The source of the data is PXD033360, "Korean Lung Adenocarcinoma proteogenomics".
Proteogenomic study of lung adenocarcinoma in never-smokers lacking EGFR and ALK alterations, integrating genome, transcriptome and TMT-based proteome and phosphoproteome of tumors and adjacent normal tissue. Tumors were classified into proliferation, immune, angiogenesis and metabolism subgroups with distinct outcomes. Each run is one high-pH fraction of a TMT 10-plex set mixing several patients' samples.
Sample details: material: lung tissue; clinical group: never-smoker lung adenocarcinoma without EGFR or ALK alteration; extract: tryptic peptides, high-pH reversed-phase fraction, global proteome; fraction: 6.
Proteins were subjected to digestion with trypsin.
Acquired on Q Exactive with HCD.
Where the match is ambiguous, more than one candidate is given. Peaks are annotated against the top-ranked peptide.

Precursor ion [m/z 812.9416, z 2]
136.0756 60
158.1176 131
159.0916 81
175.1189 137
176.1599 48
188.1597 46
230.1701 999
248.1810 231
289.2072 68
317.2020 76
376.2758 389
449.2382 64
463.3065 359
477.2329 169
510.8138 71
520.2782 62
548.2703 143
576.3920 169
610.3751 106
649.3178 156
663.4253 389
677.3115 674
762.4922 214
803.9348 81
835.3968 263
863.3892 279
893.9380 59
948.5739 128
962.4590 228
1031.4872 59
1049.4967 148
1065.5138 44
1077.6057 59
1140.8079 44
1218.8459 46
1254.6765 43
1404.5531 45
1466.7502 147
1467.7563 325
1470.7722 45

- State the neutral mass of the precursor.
  Evaluating 2 × (m/z − 1.00728) gives 1623.869 Da.

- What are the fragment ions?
  y1 +K(tmt) = 376.2758, y2 +S = 463.3065, y3 +L = 576.3920, y4 +S = 663.4253, y5 +V = 762.4922, y6 +W = 948.5739, y7 +E = 1077.6057, b1 +(tmt)-S = 317.2020, b2 +C(cam) = 477.2329, b3 +A = 548.2703, b4 +E = 677.3115, b5 +W = 863.3892, b6 +V = 962.4590, b7 +S = 1049.4967, b7-18 = 1031.4872, a1 = 289.2072, a2 = 449.2382, a3 = 520.2782, a4 = 649.3178, a5 = 835.3968, parent-18^2 = 803.9348, immonium W = 159.0916, whole tag = 230.1701

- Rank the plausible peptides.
  (tmt)-SC(cam)AEWVSLSK(tmt) (99%)